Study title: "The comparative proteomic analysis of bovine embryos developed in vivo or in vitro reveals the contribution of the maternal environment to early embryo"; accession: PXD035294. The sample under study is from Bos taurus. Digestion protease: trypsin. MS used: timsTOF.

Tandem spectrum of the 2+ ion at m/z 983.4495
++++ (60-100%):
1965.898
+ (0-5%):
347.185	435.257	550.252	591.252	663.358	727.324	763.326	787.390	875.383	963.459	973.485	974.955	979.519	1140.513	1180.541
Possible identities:
1) SLYVAEYHSEPVEDEKA 90%
Error: -8.1 ppm
Cleavages seen: 4 of 16
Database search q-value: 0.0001
From protein: Probable ATP-dependent RNA helicase DDX6 (DDX6, E1BDM8)
Position in protein: 467-483
Organism: Bos taurus
Measured neutral mass: 1964.884 Da
Order taken from the database: S1-Y7, S9-E10, P11-V12, E13-A17
Peaks accounted for:
y5: 591.252
y7: 787.390
b8: 963.459
precursor-NH3²⁺: 974.955
y10: 1140.513
precursor: 1965.898